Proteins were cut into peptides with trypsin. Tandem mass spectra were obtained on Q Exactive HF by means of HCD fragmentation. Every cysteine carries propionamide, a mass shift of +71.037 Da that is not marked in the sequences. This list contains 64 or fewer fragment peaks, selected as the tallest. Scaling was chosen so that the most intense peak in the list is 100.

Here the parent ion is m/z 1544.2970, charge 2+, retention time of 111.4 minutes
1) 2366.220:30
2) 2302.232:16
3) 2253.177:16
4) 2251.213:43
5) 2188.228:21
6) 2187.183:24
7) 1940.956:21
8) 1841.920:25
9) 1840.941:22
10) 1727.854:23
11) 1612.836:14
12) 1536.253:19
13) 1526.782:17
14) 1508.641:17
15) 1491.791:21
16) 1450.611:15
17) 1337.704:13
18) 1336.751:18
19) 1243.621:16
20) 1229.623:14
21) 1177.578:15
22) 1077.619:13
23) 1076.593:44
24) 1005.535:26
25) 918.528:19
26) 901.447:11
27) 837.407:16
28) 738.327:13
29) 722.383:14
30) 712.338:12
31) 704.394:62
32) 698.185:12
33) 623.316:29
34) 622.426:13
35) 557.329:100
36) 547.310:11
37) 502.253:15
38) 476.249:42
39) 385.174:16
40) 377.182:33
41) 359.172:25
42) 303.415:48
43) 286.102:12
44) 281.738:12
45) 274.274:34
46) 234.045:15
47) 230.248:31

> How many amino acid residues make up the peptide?
27 residues long.

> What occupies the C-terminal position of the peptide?
K = lysine.

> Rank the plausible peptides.
FTQVFVDPLTVIDM[Oxidation]EFIASTLFPAIEK (very strong)

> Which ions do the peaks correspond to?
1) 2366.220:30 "y21"
2) 2302.232:16 "y21-CH4SO"
3) 2253.177:16 "?"
4) 2251.213:43 "y20"
5) 2188.228:21 "?"
6) 2187.183:24 "y20-CH4SO"
7) 1940.956:21 "?"
8) 1841.920:25 "?"
9) 1840.941:22 "y16"
10) 1727.854:23 "y15"
11) 1612.836:14 "y14"
12) 1536.253:19 "?"
13) 1526.782:17 "?"
14) 1508.641:17 "?"
15) 1491.791:21 "?"
16) 1450.611:15 "?"
17) 1337.704:13 "?"
18) 1336.751:18 "y12"
19) 1243.621:16 "?"
20) 1229.623:14 "?"
21) 1177.578:15 "?"
22) 1077.619:13 "?"
23) 1076.593:44 "y10"
24) 1005.535:26 "?"
25) 918.528:19 "y8"
26) 901.447:11 "?"
27) 837.407:16 "b7"
28) 738.327:13 "?"
29) 722.383:14 "b6"
30) 712.338:12 "?"
31) 704.394:62 "y6"
32) 698.185:12 "?"
33) 623.316:29 "b5"
34) 622.426:13 "?"
35) 557.329:100 "y5"
36) 547.310:11 "?"
37) 502.253:15 "?"
38) 476.249:42 "b4"
39) 385.174:16 "?"
40) 377.182:33 "b3"
41) 359.172:25 "b3-H2O"
42) 303.415:48 "?"
43) 286.102:12 "?"
44) 281.738:12 "?"
45) 274.274:34 "?"
46) 234.045:15 "?"
47) 230.248:31 "?"

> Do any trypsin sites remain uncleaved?
No.

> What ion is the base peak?
Ion: y5. m/z: 557.329. Corresponds to the last 5 residues (PAIEK), charge 1+.